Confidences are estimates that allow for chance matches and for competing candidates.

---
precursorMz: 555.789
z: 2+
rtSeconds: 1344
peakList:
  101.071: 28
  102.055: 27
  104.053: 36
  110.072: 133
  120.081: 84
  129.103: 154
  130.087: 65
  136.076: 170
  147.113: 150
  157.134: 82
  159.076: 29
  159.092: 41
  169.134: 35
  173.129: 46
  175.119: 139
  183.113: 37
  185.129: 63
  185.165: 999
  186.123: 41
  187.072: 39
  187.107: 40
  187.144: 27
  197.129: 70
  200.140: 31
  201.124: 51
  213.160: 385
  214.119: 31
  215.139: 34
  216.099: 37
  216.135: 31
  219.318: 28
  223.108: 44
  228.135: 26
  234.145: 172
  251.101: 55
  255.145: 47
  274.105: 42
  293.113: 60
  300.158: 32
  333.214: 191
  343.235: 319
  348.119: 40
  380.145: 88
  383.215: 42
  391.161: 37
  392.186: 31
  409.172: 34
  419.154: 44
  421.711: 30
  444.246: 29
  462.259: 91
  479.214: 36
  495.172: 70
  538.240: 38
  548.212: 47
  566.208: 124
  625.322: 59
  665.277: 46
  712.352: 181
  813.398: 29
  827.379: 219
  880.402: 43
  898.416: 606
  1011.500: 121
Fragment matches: y1+ (147.113), y2+ (234.145), y3+ (333.214), y4+ (462.259), y5+ (625.322), y6+ (712.352), y7+ (827.379), y8+ (898.416), y9+ (1011.500), b2+ (213.160), y1-H2O+ (129.103), y1-NH3+ (130.087), y2-H2O+ (216.135), y4-H2O+ (444.246), y8-H2O+ (880.402), a2+ (185.165), internal LA-CO (157.134), internal AD-CO (159.076), internal LA (185.129), internal AD (187.072), internal VS (187.107), internal SY-CO (223.108), internal SY (251.101), internal ADS (274.105), internal YE (293.113), internal LAD (300.158), internal SYE (380.145), internal SYEV (479.214), internal DSYE (495.172), imm E (102.055), imm Y (136.076)
Leading candidate: VLADSYEVSK (0.99)
Calculated mass: 1109.5605 Da | Matched intensity: 70% | Neutral mass: 1109.563 Da | Specificity: one end was not made by the enzyme | Stretches of unproven order: none

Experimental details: The digesting enzyme was trypsin. The mass spectrometer was Q Exactive.